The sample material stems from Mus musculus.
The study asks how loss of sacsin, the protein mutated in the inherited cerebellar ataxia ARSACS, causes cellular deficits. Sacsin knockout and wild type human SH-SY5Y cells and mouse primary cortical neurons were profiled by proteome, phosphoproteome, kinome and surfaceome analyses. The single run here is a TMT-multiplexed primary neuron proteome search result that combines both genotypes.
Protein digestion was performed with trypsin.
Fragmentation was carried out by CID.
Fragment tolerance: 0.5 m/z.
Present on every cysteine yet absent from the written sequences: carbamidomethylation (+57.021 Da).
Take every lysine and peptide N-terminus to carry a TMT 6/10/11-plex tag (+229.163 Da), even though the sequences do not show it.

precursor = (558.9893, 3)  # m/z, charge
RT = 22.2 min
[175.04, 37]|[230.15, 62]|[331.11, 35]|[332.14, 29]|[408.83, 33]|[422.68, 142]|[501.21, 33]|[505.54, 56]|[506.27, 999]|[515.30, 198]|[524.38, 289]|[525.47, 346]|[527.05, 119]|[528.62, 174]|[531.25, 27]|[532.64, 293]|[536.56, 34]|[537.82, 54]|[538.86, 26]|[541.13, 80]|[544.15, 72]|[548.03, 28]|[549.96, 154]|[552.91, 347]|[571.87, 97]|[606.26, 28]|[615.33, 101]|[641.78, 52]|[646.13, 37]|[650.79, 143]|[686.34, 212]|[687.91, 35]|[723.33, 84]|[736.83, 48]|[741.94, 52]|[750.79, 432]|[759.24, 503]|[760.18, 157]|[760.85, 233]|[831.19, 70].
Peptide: AKGEGQLSAAER - 99%
Elemental formula: C65[13C]8H125N19[15N]2O23
Theoretical neutral mass: 1673.9466 Da
Precursor error: -0.3 ppm
Explained intensity: 47%
Bonds covered: 7 of 11
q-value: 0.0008
Species: Mus musculus
Precursor neutral mass: 1673.946 Da
Specificity: one end was not made by the enzyme
Identified fragments:
175.04 y1
687.91 y11^2
422.68 b4^2
571.87 b7^2
615.33 b8^2
650.79 b9^2
686.34 b10^2
750.79 b11^2
506.27 b6-H2O^2
741.94 b11-H2O^2
515.30 b6^2 or y5-H2O
552.91 parent-H2O^3